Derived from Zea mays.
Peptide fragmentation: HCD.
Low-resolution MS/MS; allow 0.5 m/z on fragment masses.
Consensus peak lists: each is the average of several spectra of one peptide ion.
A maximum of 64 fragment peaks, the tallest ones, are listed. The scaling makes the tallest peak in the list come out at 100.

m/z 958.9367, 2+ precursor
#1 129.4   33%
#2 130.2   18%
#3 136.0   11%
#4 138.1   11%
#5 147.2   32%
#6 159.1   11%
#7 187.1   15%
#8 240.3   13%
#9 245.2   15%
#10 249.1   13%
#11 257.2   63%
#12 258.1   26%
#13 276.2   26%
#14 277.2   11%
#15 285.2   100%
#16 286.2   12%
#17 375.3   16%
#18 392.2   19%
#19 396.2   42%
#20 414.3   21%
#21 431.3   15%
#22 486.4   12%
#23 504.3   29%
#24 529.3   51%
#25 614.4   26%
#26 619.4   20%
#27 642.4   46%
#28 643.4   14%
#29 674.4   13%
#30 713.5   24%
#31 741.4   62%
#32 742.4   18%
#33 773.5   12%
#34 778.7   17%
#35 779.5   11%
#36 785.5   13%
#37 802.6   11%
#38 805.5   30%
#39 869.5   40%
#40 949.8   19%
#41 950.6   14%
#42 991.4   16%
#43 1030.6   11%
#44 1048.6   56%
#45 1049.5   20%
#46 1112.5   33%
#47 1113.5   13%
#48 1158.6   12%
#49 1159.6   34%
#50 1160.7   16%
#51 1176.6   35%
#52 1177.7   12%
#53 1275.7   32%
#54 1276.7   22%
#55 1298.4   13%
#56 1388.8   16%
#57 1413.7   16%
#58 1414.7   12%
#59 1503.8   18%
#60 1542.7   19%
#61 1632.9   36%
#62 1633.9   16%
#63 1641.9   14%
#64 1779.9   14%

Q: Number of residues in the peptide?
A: The peptide is 16 residues long.

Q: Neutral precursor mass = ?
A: Applying (m/z − 1.00728) × 2 yields 1915.859 Da.

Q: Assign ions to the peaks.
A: y1 (147.2) | y2 (276.2) | y3 (375.3) | y4 (504.3) | y5 (619.4) | y6 (805.5) | y9 (1048.6) | y10 (1176.6) | y11 (1275.7) | y12 (1388.8) | y13 (1503.8) | y14 (1632.9) | y15 (1779.9) | b2 (285.2) | b3 (414.3) | b4 (529.3) | b5 (642.4) | b6 (741.4) | b7 (869.5) | b10 (1112.5) | b12 (1413.7) | b13 (1542.7) | b14 (1641.9) | y4-H2O (486.4) | y9-H2O (1030.6) | y10-H2O (1158.6) | y10-NH3 (1159.6) | b3-H2O (396.2) | a2 (257.2) | a5 (614.4) | a6 (713.5) | precursor-H2O++ (949.8) | immonium W (159.1) | b5 isotope (643.4) | b6 isotope (742.4) | y9 isotope (1049.5) | b10 isotope (1113.5) | y10-NH3 isotope (1160.7) | y10 isotope (1177.7) | y11 isotope (1276.7) | b12 isotope (1414.7) | y14 isotope (1633.9)

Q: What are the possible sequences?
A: HFEDLVQGGEWDEVEK
Estimated confidence: very high, 99%
Runners-up: n/a

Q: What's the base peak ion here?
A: The ion at m/z 285.2 is b2, corresponding to the first 2 residues (HF), charge 1+.

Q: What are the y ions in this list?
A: y1, y2, y3, y4, y5, y6, y9, y10, y11, y12, y13, y14 and y15.

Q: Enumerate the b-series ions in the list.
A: b2, b3, b4, b5, b6, b7, b10, b12, b13 and b14.

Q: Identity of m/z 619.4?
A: m/z 619.4: y5, the last 5 residues (DEVEK), charge 1+.